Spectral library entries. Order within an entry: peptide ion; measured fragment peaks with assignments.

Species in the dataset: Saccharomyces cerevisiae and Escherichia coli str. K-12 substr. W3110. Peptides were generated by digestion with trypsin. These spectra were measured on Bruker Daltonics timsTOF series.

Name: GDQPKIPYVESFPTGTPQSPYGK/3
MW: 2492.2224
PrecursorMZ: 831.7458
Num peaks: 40
368.702 4 b7++
398.169 2 b4+
464.252 9 y4+
483.257 2
552.285 2
557.781 3 y11-H2O++
607.804 15 b11++
639.346 5 b6+
640.335 6
640.362 3
658.341 3
672.333 3 b12-H2O++
672.835 5 b12-NH3++
740.350 3
776.390 15 y7+
808.897 3 b15++
824.816 2
877.453 5 y8+
899.460 13 b8+
914.494 3
934.456 12 y9+
997.481 2
999.538 5
1006.481 2 b19-H2O++
1035.504 2 y10+
1096.520 3
1114.546 22 y11-H2O+
1127.575 17 b10+
1132.561 100 y11+
1132.637 4
1196.593 21 b11-H2O+
1198.594 4
1214.614 11 b11+
1279.624 5 y12+
1361.676 12 b12+
1718.855 4
2089.981 3
2475.210 12
2492.109 6
2497.334 4
Posterior probability: 0.99

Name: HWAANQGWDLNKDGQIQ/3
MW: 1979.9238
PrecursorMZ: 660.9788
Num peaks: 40
301.115 13 internal-DGQ
324.145 39 b2+
395.180 26 b3+
466.217 36 b4+
543.253 20
580.259 56 b5+
636.277 12
638.313 20
647.545 11
656.341 21
688.352 20 y6+
708.314 19 b6+
709.328 16
748.306 21 b7-NH3+
754.336 11
765.339 100 b7+
771.356 23
802.406 62 y7+
805.872 19
861.908 14
897.423 14
900.404 13
903.933 26
915.482 25 y8+
917.933 13 b16++
934.389 13 b8-NH3+
1013.499 23 y9-NH3+
1030.515 44 y9+
1065.441 45
1178.515 13
1293.564 26 b11+
1381.600 24
1405.642 11
1592.721 14
1608.737 32
1703.802 15
1704.737 28 b15-NH3+
1721.778 50 b15+
1723.782 18
1852.930 22
Posterior probability: 0.99